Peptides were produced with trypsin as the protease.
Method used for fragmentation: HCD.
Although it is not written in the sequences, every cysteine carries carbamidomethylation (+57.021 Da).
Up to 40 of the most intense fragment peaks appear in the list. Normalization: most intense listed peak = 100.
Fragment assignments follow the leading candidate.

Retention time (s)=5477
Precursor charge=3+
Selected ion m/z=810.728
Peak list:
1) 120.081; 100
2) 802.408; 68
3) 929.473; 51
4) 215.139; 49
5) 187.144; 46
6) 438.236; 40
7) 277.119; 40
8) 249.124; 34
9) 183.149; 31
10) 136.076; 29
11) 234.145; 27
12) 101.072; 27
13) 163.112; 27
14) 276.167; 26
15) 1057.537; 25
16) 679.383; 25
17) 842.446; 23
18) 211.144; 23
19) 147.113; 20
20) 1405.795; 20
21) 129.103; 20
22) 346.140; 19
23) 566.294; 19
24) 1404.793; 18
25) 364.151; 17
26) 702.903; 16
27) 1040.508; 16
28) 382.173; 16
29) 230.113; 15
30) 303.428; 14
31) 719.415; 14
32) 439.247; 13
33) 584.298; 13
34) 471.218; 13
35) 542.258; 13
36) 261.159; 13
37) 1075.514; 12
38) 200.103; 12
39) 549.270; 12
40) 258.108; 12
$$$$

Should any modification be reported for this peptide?
No modification to report.

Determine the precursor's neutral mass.
The expression (m/z − 1.00728) × 3 evaluates to 2429.162 Da.

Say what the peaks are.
{"imm(Q)": 101.07, "imm(F)": 120.08, "y1-H2O": 129.10, "imm(Y)": 136.08, "y1": 147.11, "internal-QA": 200.10, "internal-TQ": 230.11, "y2": 234.15, "a2": 249.12, "internal-FL": 261.16, "b2": 277.12, "b3-H2O": 346.14, "b3": 364.15, "y4": 438.24, "y5-NH3": 549.27, "y5": 566.29, "y10-H2O 2+": 584.30, "y6": 679.38, "y7": 842.45, "y8": 929.47, "y9-NH3": 1040.51, "y9": 1057.54}

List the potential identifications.
FESFFLSSTQAQQSYLQGFSK
Confidence in the match: confident

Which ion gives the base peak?
The signal at m/z 120.081 corresponds to imm(F), namely the immonium ion of phenylalanine.

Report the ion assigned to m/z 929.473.
At m/z 929.473 the ion is y8, which denotes the last 8 residues (SYLQGFSK), charge 1+.

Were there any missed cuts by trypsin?
None present.

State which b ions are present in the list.
b2 and b3.